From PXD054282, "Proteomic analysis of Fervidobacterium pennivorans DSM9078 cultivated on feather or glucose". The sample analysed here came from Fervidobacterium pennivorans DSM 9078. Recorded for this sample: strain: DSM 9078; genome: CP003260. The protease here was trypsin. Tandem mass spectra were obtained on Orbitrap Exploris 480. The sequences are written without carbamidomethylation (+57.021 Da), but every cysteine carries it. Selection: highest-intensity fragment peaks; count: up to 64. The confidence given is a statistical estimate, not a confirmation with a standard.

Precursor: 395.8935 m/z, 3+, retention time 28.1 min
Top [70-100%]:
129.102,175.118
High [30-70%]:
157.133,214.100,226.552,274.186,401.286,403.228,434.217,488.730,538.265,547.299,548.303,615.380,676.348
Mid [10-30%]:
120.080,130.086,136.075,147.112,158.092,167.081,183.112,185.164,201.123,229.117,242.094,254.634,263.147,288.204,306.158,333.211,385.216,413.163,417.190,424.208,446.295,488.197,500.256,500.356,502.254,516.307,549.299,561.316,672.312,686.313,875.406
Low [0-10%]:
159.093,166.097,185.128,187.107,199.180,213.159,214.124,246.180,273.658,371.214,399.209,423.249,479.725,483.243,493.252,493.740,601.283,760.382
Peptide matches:
#1 GRGQTADVLLR | near certain, 99%
Modified residues: none
Calculated mass: 1184.6626 Da
Precursor error: -3.3 ppm
Explained intensity: 20%
Cleavages seen: 7 of 10
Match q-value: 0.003
From protein: ABC-type nitrate/sulfonate/bicarbonate transport system, periplasmic component (Ferpe_0283, H9UA81)
Residues: 129-139
Order not shown by the fragments: G1-Q4
Assignments:
m/z 175.118: y1
m/z 615.380: y5
m/z 401.286: y3
m/z 158.092: y1-NH3
m/z 686.313: b7
m/z 500.356: y4
m/z 500.256: b5
m/z 288.204: y2
m/z 371.214: a4
m/z 399.209: b4
m/z 159.093: y1-NH3 isotope